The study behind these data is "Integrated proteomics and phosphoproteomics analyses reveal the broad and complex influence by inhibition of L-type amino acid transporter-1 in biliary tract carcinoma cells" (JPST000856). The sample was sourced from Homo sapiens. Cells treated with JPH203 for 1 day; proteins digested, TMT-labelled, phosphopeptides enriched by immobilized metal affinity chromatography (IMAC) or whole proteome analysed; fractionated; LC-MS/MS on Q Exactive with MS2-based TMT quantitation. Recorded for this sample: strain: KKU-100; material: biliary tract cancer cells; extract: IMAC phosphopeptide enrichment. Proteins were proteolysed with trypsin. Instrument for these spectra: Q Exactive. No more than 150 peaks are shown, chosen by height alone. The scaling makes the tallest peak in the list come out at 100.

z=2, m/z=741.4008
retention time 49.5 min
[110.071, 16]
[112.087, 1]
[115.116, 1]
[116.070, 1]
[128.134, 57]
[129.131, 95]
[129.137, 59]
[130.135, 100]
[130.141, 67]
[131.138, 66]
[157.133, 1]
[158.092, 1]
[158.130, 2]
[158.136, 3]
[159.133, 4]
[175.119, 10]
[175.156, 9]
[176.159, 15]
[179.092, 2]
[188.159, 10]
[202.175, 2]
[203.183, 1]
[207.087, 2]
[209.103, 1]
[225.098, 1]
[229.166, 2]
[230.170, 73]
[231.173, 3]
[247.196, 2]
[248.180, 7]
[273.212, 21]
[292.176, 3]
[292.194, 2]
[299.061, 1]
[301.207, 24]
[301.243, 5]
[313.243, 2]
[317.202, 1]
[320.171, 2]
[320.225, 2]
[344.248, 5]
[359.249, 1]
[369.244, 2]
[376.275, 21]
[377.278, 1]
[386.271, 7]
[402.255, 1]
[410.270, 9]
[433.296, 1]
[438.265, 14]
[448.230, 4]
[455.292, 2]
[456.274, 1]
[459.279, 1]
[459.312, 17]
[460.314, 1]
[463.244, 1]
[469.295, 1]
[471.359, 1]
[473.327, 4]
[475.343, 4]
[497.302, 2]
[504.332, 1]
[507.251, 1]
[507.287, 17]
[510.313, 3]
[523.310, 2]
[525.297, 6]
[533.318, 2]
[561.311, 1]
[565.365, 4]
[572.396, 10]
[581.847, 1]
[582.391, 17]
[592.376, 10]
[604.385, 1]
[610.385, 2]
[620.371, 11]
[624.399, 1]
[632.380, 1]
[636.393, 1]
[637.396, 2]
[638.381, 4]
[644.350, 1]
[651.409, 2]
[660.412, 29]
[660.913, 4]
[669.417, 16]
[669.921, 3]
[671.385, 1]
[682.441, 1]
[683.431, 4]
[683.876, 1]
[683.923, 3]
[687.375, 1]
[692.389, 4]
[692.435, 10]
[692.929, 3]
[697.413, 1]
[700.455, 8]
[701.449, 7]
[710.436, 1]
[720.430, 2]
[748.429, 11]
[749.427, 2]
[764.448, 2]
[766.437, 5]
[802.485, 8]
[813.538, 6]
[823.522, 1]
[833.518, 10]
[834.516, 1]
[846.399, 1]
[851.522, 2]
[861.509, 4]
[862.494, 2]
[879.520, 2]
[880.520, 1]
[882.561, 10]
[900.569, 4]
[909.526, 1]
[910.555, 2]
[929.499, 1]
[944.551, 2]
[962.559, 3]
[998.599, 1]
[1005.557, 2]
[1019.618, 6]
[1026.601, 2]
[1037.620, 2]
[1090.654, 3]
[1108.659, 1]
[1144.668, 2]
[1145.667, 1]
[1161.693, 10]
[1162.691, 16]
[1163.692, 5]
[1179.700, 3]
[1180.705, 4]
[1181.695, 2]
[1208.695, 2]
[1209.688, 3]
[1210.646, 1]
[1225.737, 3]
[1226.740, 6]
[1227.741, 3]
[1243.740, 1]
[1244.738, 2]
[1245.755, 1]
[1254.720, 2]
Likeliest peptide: [TMT6plex]-AHS[Phospho]IQIM[Oxidation]K[TMT6plex]
Confidence in the match: almost certain, 99%
Close rivals: none found
Mods: a TMT 6/10/11-plex tag on the N-terminus, phosphorylation on S3, oxidation on M7 and a TMT 6/10/11-plex tag on K8
Calculated monoisotopic mass: 1480.7879 Da
Explained intensity: 63%
Source protein: Large ribosomal subunit protein eL20 (RPL18A, Q02543)
Position in protein: 121-128
Residues whose order the peaks leave open: S3-I4
Assigned peaks: 130.14 = reporter, 129.13 = reporter, 230.17 = tag ion, 130.14 = reporter, 131.14 = reporter, 129.14 = reporter, 128.13 = reporter, 301.21 = b1, 273.21 = a1, 376.28 = y1, 459.31 = y2-CH4SO, 507.29 = b3-H3PO4, 110.07 = Imm-H, 438.27 = b2, 748.43 = b5-H3PO4, 620.37 = b4-H3PO4, 572.40 = y3-CH4SO, 410.27 = a2, 700.46 = y4-CH4SO, 813.54 = y5-CH4SO, 861.51 = b6-H3PO4, 231.17 = tag ion M+1, 764.45 = y4, 523.31 = y2, 749.43 = b5-H3PO4 M+1, 636.39 = y3, 460.31 = y2-CH4SO M+1, 359.25 = y1-NH3, 377.28 = y1 M+1, 846.40 = b5